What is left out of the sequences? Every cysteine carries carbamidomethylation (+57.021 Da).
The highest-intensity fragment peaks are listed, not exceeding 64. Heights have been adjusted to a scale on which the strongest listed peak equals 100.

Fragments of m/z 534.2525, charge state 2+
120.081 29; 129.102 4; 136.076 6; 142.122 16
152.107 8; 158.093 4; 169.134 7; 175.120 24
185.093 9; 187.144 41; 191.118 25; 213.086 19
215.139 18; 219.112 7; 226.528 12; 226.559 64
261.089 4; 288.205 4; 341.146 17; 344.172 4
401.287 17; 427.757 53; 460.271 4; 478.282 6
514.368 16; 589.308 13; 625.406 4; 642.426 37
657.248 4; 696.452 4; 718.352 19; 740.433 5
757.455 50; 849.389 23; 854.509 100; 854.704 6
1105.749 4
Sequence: AFMEEVWR
Estimated probability: 0.99
Chemical formula: C49H70N12O13S
Theoretical neutral mass: 1066.4906 Da
Precursor mass error: -0.1 ppm
Bond coverage: 5 of 7
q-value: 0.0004
Source protein: DUF590-domain-containing protein (FOMPIDRAFT_1049266, S8FS07)
Location: 524-531
Residues whose order the peaks leave open: A1-F2, V6-W7
Ions assigned: immonium F = 120.081, y1-NH3 = 158.093, y1 = 175.120, a2 = 191.118, b2 = 219.112, y2-NH3 = 344.172, y3 = 460.271, y4 = 589.308, y5 = 718.352, y6 = 849.389
Apparently also in the isolation window: LTPDQILLR [z=2] - b2 = 215.139, y2 = 288.205, y3 = 401.287, y4 = 514.368, y5 = 642.426, y6 = 757.455, y7 = 854.509

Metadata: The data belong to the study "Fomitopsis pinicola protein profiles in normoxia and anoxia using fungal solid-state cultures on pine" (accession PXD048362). The sample comes from Fomitopsis pinicola. Cleavage enzyme: trypsin. For these measurements the instrument was Orbitrap Exploris 480.